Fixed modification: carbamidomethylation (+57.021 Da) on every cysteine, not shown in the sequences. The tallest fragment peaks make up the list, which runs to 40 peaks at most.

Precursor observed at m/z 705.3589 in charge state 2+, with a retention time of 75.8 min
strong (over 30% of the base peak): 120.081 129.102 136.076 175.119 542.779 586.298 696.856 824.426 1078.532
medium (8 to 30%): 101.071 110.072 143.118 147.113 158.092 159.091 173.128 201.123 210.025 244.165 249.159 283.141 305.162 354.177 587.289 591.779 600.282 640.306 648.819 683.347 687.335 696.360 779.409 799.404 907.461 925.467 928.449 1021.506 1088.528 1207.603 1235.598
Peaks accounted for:
120.081,imm F
136.076,imm Y
158.092,y1-NH3
175.119,y1
305.162,y2-NH3
542.779,y8^2
586.298,y4
591.779,y9-NH3^2
600.282,y9^2
640.306,y10-NH3^2
648.819,y10^2
696.360,prec-H2O^2
696.856,prec-NH3^2
824.426,b7
907.461,b8-H2O
925.467,b8
928.449,y7
1088.528,b9
1207.603,a10
1235.598,b10
Match: LPDRLNDTYFR
How sure: 0.99
Mods: none; Molecular formula: C63H96N18O19; Monoisotopic mass: 1408.7099 Da; Matched intensity: 61%; Backbone bonds with an ion: 8 of 10; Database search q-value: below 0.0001; Source protein: Large ribosomal subunit protein eL6 (DPMN_010615, A0A9D4RZ92); Residues the ladder does not order: L5-D7

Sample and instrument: The sample was obtained from Dreissena rostriformis bugensis. The protease here was trypsin. Run on Q Exactive HF-X.